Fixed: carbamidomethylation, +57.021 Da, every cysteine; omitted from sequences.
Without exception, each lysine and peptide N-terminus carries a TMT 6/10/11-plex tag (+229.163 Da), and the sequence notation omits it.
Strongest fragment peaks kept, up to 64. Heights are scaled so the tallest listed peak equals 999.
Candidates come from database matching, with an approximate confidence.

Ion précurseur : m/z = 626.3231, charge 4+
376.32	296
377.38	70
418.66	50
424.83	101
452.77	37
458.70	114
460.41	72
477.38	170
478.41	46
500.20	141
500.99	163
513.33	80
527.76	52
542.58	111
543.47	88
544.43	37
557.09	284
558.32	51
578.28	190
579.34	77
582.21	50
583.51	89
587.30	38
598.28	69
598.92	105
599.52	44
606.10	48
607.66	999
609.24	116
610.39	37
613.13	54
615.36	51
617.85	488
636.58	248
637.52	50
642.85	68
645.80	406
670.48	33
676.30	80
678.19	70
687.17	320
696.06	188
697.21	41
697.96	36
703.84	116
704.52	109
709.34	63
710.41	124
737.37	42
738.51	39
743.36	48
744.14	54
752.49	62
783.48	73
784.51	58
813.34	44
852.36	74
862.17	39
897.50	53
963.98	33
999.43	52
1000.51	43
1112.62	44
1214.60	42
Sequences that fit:
#1 MTFQDM(ox)ITPDSAPLMTTK: highly likely, 90%
#2 M(ox)TFQDMITPDSAPLMTTK: less likely, 5%
The fragments leave the site open.
PTMs: oxidation on M6
Molecular formula: C103[13C]8H182N22[15N]2O34S3
Bonds covered: 10 of 17
From protein: DOMON domain-containing protein (PAPYR_83, A0ABQ8UWN4)
Protein positions: 139-156
Observed mass: 2501.263 Da
Annotated peaks (first sequence):
* 376.32 = y1
* 377.38 = y1 iso1
* 477.38 = y2
* 478.41 = y2 iso1
* 500.20 = b6++
* 578.28 = y3
* 579.34 = y3 iso1
* 607.66 = b8++
* 609.24 = b3
* 610.39 = b3 iso1
* 645.80 = y10++
* 696.06 = y11++
* 704.52 = b10-H2O++
* 737.37 = b4
* 752.49 = y12++
* 852.36 = b5
* 897.50 = b14++
* 999.43 = b6
* 1112.62 = b7

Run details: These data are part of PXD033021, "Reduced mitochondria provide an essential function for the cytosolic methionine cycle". The sample is from Paratrimastix pyriformis. Experimental condition: material: cells; tmt channels: differential centrifugation subcellular fractions (LOPIT). Proteins were proteolysed with trypsin. For these measurements the instrument was Orbitrap Fusion and fragmentation was done by CID. Fragment masses are of low resolution, good to about 0.5 m/z.